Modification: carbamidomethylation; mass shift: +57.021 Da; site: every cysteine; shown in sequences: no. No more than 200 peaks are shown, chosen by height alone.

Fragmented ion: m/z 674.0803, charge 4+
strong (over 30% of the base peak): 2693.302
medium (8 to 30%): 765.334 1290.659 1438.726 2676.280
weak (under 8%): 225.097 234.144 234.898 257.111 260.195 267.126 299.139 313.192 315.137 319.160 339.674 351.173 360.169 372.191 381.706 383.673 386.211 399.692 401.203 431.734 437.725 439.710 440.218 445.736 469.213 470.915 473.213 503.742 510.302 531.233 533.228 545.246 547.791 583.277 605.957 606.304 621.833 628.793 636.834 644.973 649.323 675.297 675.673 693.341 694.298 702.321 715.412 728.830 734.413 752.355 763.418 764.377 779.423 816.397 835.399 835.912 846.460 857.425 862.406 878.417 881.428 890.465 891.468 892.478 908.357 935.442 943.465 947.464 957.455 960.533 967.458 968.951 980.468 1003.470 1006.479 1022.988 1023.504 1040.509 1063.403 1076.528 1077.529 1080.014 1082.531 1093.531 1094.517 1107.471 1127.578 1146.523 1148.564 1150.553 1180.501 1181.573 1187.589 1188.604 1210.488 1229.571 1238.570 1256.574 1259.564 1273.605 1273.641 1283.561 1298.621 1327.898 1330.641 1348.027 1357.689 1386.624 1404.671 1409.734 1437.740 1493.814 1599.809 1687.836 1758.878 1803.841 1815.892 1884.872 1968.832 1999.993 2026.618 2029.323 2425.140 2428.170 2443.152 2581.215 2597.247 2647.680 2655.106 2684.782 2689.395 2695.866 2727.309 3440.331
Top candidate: IHFHNLQGEK[hydroxyisobutyryl]FYSAGLAYCHSK
Chance of being right: 0.90
Modifications: hydroxyisobutyrylation on K10 | Molecular formula: C123H177N33O34S | Calculated mass: 2692.2856 Da | Error: +2.4 ppm | Cleavages seen: 17 of 21 | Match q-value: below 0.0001 | Precursor neutral mass: 2692.292 Da | Order not shown by the fragments: I1-H2, G8-E9, C19-H20, S21-K22
Annotated peaks: 234.144 (y2) | 257.111 (y4-H2O++) | 381.706 (b6++) | 401.203 (GEK[hydroxyisobutyryl] internal) | 439.710 (y7++) | 445.736 (b7++) | 469.213 (FYSA internal) | 503.742 (y9++) | 531.233 (y4) | 605.957 (b15+++) | 628.793 (y11++) | 636.834 (b10-H2O++) | 649.323 (b5) | 694.298 (y5) | 702.321 (y12++) | 765.334 (y6) | 835.399 (b13-H2O++) | 835.912 (b13-NH3++) | 878.417 (y7) | 890.465 (b7) | 891.468 (b7 isotope) | 892.478 (b7 2nd isotope) | 935.442 (y8) | 957.455 (y16-H2O++) | 1006.479 (y9) | 1022.988 (y17++) | 1076.528 (b9) | 1077.529 (b9 isotope) | 1080.014 (y18++) | 1093.531 (y10) | 1148.564 (y19++) | 1238.570 (y11-H2O) | 1256.574 (y11) | 1273.641 (b10-NH3) | 1290.659 (b10) | 1386.624 (y12-NH3) | 1409.734 (a11) | 1437.740 (b11) | 1687.836 (b13) | 1758.878 (b14) | 1803.841 (y15) | 1815.892 (b15) | 1999.993 (b17) | 2425.140 (y20-H2O) | 2443.152 (y20) | 2693.302 (p)

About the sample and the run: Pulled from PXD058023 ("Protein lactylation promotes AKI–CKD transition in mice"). The biological material was derived from Mus musculus. The sample: material: kidney. Protease: trypsin. The spectra were recorded on timsTOF Pro. Processing: isotope clusters collapsed and converted to charge 1; other peaks left as measured.